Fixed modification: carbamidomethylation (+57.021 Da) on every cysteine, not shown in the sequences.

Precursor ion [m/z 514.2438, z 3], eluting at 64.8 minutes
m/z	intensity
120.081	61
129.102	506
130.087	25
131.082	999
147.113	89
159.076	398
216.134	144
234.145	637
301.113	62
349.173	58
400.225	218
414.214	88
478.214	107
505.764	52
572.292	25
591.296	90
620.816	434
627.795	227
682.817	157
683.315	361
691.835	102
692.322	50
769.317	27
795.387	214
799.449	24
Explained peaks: y1 +K 147.113, y2 +S 234.145, y3 +D 349.173, y4 +E 478.214, y5 +I 591.296, y7 +GF 795.387, y9(2+) +SK 505.764, y11(2+) +DE 627.795, b2 +SA 159.076, y1-18 129.102, y1-17 130.087, y2-18 216.134, y12-18(2+) 682.817, y12-17(2+) 683.315, a2 131.082, imm(F) 120.081
Proposed peptides: {"SAQDESKGFIEDSK": "very likely, 90%", "SAQDESKGFLEDSK": "long shot, 5%"}
Molecular formula: C64H101N17O27; Theoretical neutral mass: 1539.7053 Da; Bonds covered: 9 of 13; Source protein: Basic-amino-acid specific porin OprD (oprD, Q88NK1); Position in protein: 24-37; Taxon: Pseudomonas putida; Measured neutral mass: 1539.710 Da; Specificity: one end was not made by the enzyme

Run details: The material is from Pseudomonas putida KT2440. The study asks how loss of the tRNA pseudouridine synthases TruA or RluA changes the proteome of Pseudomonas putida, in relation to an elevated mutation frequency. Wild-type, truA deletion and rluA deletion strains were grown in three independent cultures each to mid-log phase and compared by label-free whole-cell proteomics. Conditions of this sample: strain: PaW85 (KT2440 isogenic); material: whole cells; genotype: rluA deletion; medium: M9 glucose + casamino acids; time: mid-log phase. The enzyme used for digestion was trypsin. Source instrument: LTQ Orbitrap XL.